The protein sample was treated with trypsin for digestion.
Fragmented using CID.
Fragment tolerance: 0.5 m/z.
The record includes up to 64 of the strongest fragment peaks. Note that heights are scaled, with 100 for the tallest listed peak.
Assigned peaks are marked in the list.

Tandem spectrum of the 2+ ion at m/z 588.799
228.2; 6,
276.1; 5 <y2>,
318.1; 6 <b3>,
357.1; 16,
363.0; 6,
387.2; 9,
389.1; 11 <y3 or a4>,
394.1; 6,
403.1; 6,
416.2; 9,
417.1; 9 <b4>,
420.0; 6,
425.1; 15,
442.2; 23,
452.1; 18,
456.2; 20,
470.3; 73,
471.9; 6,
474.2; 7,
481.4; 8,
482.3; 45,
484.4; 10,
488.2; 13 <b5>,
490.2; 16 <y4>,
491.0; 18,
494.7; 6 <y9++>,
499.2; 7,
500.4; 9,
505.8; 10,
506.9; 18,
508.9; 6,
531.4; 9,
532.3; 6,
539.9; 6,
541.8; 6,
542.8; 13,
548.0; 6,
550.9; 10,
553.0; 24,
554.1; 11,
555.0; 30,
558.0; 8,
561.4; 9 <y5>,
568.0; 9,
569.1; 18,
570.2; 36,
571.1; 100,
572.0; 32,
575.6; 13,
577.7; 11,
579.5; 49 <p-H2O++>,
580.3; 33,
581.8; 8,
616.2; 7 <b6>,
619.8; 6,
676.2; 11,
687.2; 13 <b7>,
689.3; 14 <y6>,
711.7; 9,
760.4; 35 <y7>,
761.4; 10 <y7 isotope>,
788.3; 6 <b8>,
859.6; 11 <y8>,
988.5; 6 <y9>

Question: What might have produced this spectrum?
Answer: GMEVAQATLEK
How sure: near certain
Also possible: none

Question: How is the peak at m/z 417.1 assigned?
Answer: That peak, m/z 417.1, is b4: the first 4 residues (GMEV), charge 1+.

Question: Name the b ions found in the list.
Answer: b3, b4, b5, b6, b7 and b8.